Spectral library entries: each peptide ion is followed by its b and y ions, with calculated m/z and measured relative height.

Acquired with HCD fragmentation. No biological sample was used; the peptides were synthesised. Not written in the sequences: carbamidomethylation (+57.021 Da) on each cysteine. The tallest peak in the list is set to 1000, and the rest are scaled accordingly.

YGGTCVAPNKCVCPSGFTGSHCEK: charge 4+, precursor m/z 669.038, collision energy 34
#1 Masse 147.1128 Int. 270 (y(1))
#2 Masse 221.0921 Int. 460 (b(2))
#3 Masse 278.1135 Int. 220 (b(3))
#4 Masse 287.1261 Int. 50 (y(4)++)
#5 Masse 359.1529 Int. 90 (y(6)++)
#6 Masse 379.1612 Int. 160 (b(4))
#7 Masse 409.6767 Int. 230 (y(7)++)
#8 Masse 436.1860 Int. 440 (y(3))
#9 Masse 483.2109 Int. 180 (y(8)++)
#10 Masse 539.1918 Int. 100 (b(5))
#11 Masse 555.2377 Int. 210 (y(10)++)
#12 Masse 573.2449 Int. 360 (y(4))
#13 Masse 603.7640 Int. 730 (y(11)++)
#14 Masse 604.7630 Int. 140 (b(11)++)
#15 Masse 638.2603 Int. 210 (b(6))
#16 Masse 655.6186 Int. 100 (y(17)+++)
#17 Masse 660.2770 Int. 260 (y(5))
#18 Masse 679.2976 Int. 110 (y(18)+++)
#19 Masse 683.7794 Int. 270 (y(12)++)
#20 Masse 709.2974 Int. 140 (b(7))
#21 Masse 717.2985 Int. 840 (y(6))
#22 Masse 734.3125 Int. 60 (b(13)++)
#23 Masse 813.3289 Int. 110 (y(14)++)
#24 Masse 818.3461 Int. 1000 (y(7))
#25 Masse 877.3764 Int. 150 (y(15)++)
#26 Masse 934.3978 Int. 80 (y(16)++)
#27 Masse 965.4146 Int. 230 (y(8))
#28 Masse 982.9242 Int. 580 (y(17)++)
#29 Masse 1018.4427 Int. 310 (y(18)++)
#30 Masse 1022.4360 Int. 670 (y(9))
#31 Masse 1109.4680 Int. 370 (y(10))
#32 Masse 1206.5208 Int. 980 (y(11))
#33 Masse 1208.5187 Int. 190 (b(11))
#34 Masse 1366.5514 Int. 270 (y(12))
#35 Masse 1625.6505 Int. 90 (y(14))

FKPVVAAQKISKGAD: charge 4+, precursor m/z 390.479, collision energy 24
#1 Masse 134.0448 Int. 100 (y(1))
#2 Masse 205.0819 Int. 10 (y(2))
#3 Masse 276.1707 Int. 40 (b(2))
#4 Masse 286.1837 Int. 20 (b(5)++)
#5 Masse 330.1856 Int. 30 (y(10)+++)
#6 Masse 357.2209 Int. 10 (b(7)++)
#7 Masse 359.7083 Int. 20 (y(7)++)
#8 Masse 363.2084 Int. 20 (y(11)+++)
#9 Masse 390.1983 Int. 340 (y(4))
#10 Masse 390.5729 Int. 40 (b(11)+++)
#11 Masse 423.7376 Int. 50 (y(8)++)
#12 Masse 428.5821 Int. 30 (y(13)+++)
#13 Masse 452.2784 Int. 20 (b(13)+++)
#14 Masse 459.2562 Int. 340 (y(9)++)
#15 Masse 471.2804 Int. 30 (y(14)+++)
#16 Masse 472.2918 Int. 190 (b(4))
#17 Masse 477.2303 Int. 120 (y(5))
#18 Masse 494.7747 Int. 1000 (y(10)++)
#19 Masse 544.3090 Int. 100 (y(11)++)
#20 Masse 571.3602 Int. 40 (b(5))
#21 Masse 590.3144 Int. 110 (y(6))
#22 Masse 718.4094 Int. 110 (y(7))
#23 Masse 846.4680 Int. 20 (y(8))

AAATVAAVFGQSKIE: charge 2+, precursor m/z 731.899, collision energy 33
#1 Masse 143.0815 Int. 767 (b(2))
#2 Masse 148.0604 Int. 250 (y(1))
#3 Masse 214.1186 Int. 650 (b(3))
#4 Masse 261.1445 Int. 550 (y(2))
#5 Masse 315.1663 Int. 750 (b(4))
#6 Masse 389.2395 Int. 433 (y(3))
#7 Masse 414.2347 Int. 550 (b(5))
#8 Masse 476.2715 Int. 533 (y(4))
#9 Masse 485.2718 Int. 383 (b(6))
#10 Masse 556.3090 Int. 383 (b(7))
#11 Masse 604.3301 Int. 133 (y(5))
#12 Masse 625.3430 Int. 17 (y(12)++)
#13 Masse 655.3774 Int. 133 (b(8))
#14 Masse 661.3515 Int. 1000 (y(6))
#15 Masse 802.4457 Int. 33 (b(9))
#16 Masse 808.4199 Int. 850 (y(7))
#17 Masse 907.4883 Int. 433 (y(8))
#18 Masse 978.5255 Int. 550 (y(9))
#19 Masse 987.5258 Int. 17 (b(11))
#20 Masse 1049.5626 Int. 900 (y(10))
#21 Masse 1074.5579 Int. 33 (b(12))
#22 Masse 1148.6310 Int. 250 (y(11))
#23 Masse 1249.6787 Int. 117 (y(12))
#24 Masse 1315.7368 Int. 17 (b(14))
#25 Masse 1320.7158 Int. 67 (y(13))

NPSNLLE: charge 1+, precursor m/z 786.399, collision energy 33
#1 Masse 212.1030 Int. 650 (b(2))
#2 Masse 261.1445 Int. 160 (y(2))
#3 Masse 299.1350 Int. 630 (b(3))
#4 Masse 413.1779 Int. 830 (b(4))
#5 Masse 526.2620 Int. 1000 (b(5))
#6 Masse 639.3461 Int. 140 (b(6))
#7 Masse 672.3563 Int. 130 (y(6))

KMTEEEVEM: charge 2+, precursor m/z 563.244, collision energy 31
#1 Masse 150.0583 Int. 1000 (y(1))
#2 Masse 260.1427 Int. 40 (b(2))
#3 Masse 279.1009 Int. 160 (y(2))
#4 Masse 361.1904 Int. 60 (b(3))
#5 Masse 374.6627 Int. 40 (b(6)++)
#6 Masse 378.1693 Int. 20 (y(3))
#7 Masse 490.2330 Int. 60 (b(4))
#8 Masse 619.2756 Int. 140 (b(5))
#9 Masse 748.3182 Int. 600 (b(6))
#10 Masse 847.3866 Int. 680 (b(7))
#11 Masse 976.4292 Int. 390 (b(8))

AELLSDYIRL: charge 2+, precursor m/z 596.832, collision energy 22
#1 Masse 132.1019 Int. 70 (y(1))
#2 Masse 201.0870 Int. 360 (b(2))
#3 Masse 288.2030 Int. 100 (y(2))
#4 Masse 314.1711 Int. 570 (b(3))
#5 Masse 401.2871 Int. 80 (y(3))
#6 Masse 427.2551 Int. 210 (b(4))
#7 Masse 496.7924 Int. 250 (y(8)++)
#8 Masse 514.2871 Int. 70 (b(5))
#9 Masse 531.2849 Int. 120 (b(9)++)
#10 Masse 564.3504 Int. 80 (y(4))
#11 Masse 679.3774 Int. 200 (y(5))
#12 Masse 766.4094 Int. 1000 (y(6))
#13 Masse 792.3774 Int. 70 (b(7))
#14 Masse 879.4935 Int. 480 (y(7))
#15 Masse 992.5775 Int. 320 (y(8))

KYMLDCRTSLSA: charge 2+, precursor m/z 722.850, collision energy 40
#1 Masse 177.0870 Int. 140 (y(2))
#2 Masse 292.1656 Int. 100 (b(2))
#3 Masse 406.1775 Int. 40 (b(6)++)
#4 Masse 423.2061 Int. 60 (b(3))
#5 Masse 536.2901 Int. 20 (b(4))
#6 Masse 634.3519 Int. 40 (y(6))
#7 Masse 794.3825 Int. 1000 (y(7))
#8 Masse 909.4095 Int. 240 (y(8))
#9 Masse 1022.4935 Int. 220 (y(9))
#10 Masse 1153.5341 Int. 360 (y(10))
#11 Masse 1316.5973 Int. 180 (y(11))

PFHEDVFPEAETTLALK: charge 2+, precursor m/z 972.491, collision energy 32
#1 Masse 147.1128 Int. 309 (y(1))
#2 Masse 245.1284 Int. 36 (b(2))
#3 Masse 260.1969 Int. 273 (y(2))
#4 Masse 331.2340 Int. 236 (y(3))
#5 Masse 382.1874 Int. 382 (b(3))
#6 Masse 444.3181 Int. 109 (y(4))
#7 Masse 511.2299 Int. 255 (b(4))
#8 Masse 545.3657 Int. 127 (y(5))
#9 Masse 549.7482 Int. 91 (b(9)++)
#10 Masse 585.2667 Int. 109 (b(10)++)
#11 Masse 626.2569 Int. 582 (b(5))
#12 Masse 646.4134 Int. 182 (y(6))
#13 Masse 649.7880 Int. 200 (b(11)++)
#14 Masse 700.3119 Int. 55 (b(12)++)
#15 Masse 725.3253 Int. 527 (b(6))
#16 Masse 750.8357 Int. 55 (b(13)++)
#17 Masse 775.4560 Int. 73 (y(7))
#18 Masse 846.4931 Int. 127 (y(8))
#19 Masse 850.4305 Int. 455 (y(15)++)
#20 Masse 872.3937 Int. 618 (b(7))
#21 Masse 923.9647 Int. 73 (y(16)++)
#22 Masse 975.5357 Int. 73 (y(9))
#23 Masse 1072.5885 Int. 1000 (y(10))
#24 Masse 1098.4891 Int. 73 (b(9))
#25 Masse 1169.5262 Int. 109 (b(10))
#26 Masse 1219.6569 Int. 545 (y(11))
#27 Masse 1298.5688 Int. 109 (b(11))
#28 Masse 1318.7253 Int. 164 (y(12))
#29 Masse 1433.7522 Int. 309 (y(13))
#30 Masse 1500.6642 Int. 55 (b(13))
#31 Masse 1562.7948 Int. 200 (y(14))
#32 Masse 1684.7853 Int. 55 (b(15))
#33 Masse 1699.8538 Int. 36 (y(15))

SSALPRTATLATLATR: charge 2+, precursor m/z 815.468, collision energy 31
#1 Masse 175.1190 Int. 1000 (y(1))
#2 Masse 246.1084 Int. 634 (b(3))
#3 Masse 276.1666 Int. 85 (y(2))
#4 Masse 347.2037 Int. 70 (y(3))
#5 Masse 359.1925 Int. 211 (b(4))
#6 Masse 499.7851 Int. 85 (b(10)++)
#7 Masse 535.3036 Int. 155 (b(11)++)
#8 Masse 585.8275 Int. 113 (b(12)++)
#9 Masse 612.3464 Int. 113 (b(6))
#10 Masse 632.3726 Int. 127 (y(6))
#11 Masse 636.3751 Int. 465 (y(12)++)
#12 Masse 692.9172 Int. 85 (y(13)++)
#13 Masse 728.4357 Int. 169 (y(14)++)
#14 Masse 745.4567 Int. 127 (y(7))
#15 Masse 771.9517 Int. 85 (y(15)++)
#16 Masse 784.4312 Int. 268 (b(8))
#17 Masse 846.5043 Int. 169 (y(8))
#18 Masse 885.4789 Int. 85 (b(9))
#19 Masse 917.5414 Int. 253 (y(9))
#20 Masse 998.5629 Int. 85 (b(10))
#21 Masse 1018.5891 Int. 324 (y(10))
#22 Masse 1069.6000 Int. 211 (b(11))
#23 Masse 1170.6477 Int. 324 (b(12))
#24 Masse 1271.7430 Int. 127 (y(12))
#25 Masse 1283.7318 Int. 268 (b(13))
#26 Masse 1354.7689 Int. 169 (b(14))
#27 Masse 1455.8165 Int. 197 (b(15))

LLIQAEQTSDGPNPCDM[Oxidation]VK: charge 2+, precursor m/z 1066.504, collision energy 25
#1 Masse 147.1128 Int. 110 (y(1))
#2 Masse 227.1754 Int. 440 (b(2))
#3 Masse 246.1812 Int. 80 (y(2))
#4 Masse 340.2595 Int. 170 (b(3))
#5 Masse 393.2166 Int. 130 (y(3))
#6 Masse 468.3181 Int. 200 (b(4))
#7 Masse 508.2436 Int. 170 (y(4))
#8 Masse 539.3552 Int. 300 (b(5))
#9 Masse 668.2742 Int. 70 (y(5))
#10 Masse 668.3978 Int. 290 (b(6))
#11 Masse 765.3270 Int. 1000 (y(6))
#12 Masse 796.4564 Int. 250 (b(7))
#13 Masse 832.8481 Int. 10 (y(15)++)
#14 Masse 879.3699 Int. 60 (y(7))
#15 Masse 896.8774 Int. 260 (y(16)++)
#16 Masse 897.5040 Int. 150 (b(8))
#17 Masse 953.4195 Int. 210 (y(17)++)
#18 Masse 976.4227 Int. 290 (y(8))
#19 Masse 984.5360 Int. 60 (b(9))
#20 Masse 1033.4441 Int. 770 (y(9))
#21 Masse 1099.5630 Int. 270 (b(10))
#22 Masse 1148.4711 Int. 350 (y(10))
#23 Masse 1156.5845 Int. 110 (b(11))
#24 Masse 1235.5031 Int. 560 (y(11))
#25 Masse 1336.5508 Int. 510 (y(12))
#26 Masse 1367.6802 Int. 200 (b(13))
#27 Masse 1464.6094 Int. 200 (y(13))
#28 Masse 1593.6520 Int. 250 (y(14))
#29 Masse 1664.6891 Int. 240 (y(15))
#30 Masse 1792.7477 Int. 50 (y(16))